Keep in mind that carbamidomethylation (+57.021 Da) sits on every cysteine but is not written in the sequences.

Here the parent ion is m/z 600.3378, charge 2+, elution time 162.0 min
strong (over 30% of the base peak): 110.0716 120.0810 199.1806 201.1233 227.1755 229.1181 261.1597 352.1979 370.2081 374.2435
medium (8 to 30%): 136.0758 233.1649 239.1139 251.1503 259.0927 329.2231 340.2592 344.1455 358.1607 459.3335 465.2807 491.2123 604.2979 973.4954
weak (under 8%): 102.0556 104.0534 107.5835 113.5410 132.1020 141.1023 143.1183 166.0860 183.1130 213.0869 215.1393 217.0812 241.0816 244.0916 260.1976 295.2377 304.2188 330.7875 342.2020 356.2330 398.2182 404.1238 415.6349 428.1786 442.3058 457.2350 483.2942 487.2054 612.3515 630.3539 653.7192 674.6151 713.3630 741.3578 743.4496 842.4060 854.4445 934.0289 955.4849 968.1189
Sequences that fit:
- ILDDLFLHTL (confidence 0.99)
Modified residues: none; Monoisotopic mass: 1198.6598 Da; Cleavages seen: 7 of 9; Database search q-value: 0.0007; Protein: Arginine--tRNA ligase, cytoplasmic (RARS1, P54136); Position in protein: 588-597; Species: Homo sapiens; Neutral mass: 1198.661 Da; Cleavage: one end was not made by the enzyme
What each peak is: {"imm. H": 110.0716, "imm. F": 120.0810, "y1": 132.1020, "a2": 199.1806, "int. LD-CO": 201.1233, "y2-H2O": 215.1393, "b2": 227.1755, "int. LD": 229.1181, "int. LF-CO": 233.1649, "int. HT": 239.1139, "int. LH": 251.1503, "int. LF": 261.1597, "b3": 342.2020, "int. LDD": 344.1455, "y3-H2O": 352.1979, "y3": 370.2081, "int. LFL": 374.2435, "int. FLH": 398.2182, "b4": 457.2350, "y4-H2O": 465.2807, "y4": 483.2942, "int. DDLF": 491.2123, "y5-H2O": 612.3515, "y5": 630.3539, "y6": 743.4496, "y8-H2O": 955.4849, "y8": 973.4954}

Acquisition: Organism(s): Homo sapiens. Recorded for this sample: material: brain microvessels; extract: tryptic peptides (FASP). Proteins were cut into peptides with trypsin. Spectra were recorded on Q Exactive HF using HCD fragmentation.